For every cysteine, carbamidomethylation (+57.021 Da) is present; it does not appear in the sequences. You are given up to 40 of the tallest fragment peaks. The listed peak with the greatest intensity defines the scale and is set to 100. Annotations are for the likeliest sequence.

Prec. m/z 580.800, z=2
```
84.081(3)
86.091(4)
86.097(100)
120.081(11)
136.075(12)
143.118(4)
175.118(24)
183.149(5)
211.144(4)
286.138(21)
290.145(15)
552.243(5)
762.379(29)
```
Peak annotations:
Imm-L/I 86.10
Imm-F 120.08
y1 175.12
int. LP-28 183.15
int. LP 211.14
b3 286.14
y2 290.15
y4 552.24
y6 762.38
Assignment: GDLLPLFDDR
Assignment confidence: high, 99%
PTMs: none; Formula: C52H81N13O17; Share of listed intensity explained: 90%

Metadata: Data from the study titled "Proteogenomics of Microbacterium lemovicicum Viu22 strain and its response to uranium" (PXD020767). Sample origin: Microbacterium sp. LEw-1055. Sample details: strain: Viu22. The digesting enzyme was trypsin. MS instrument: Q Exactive HF.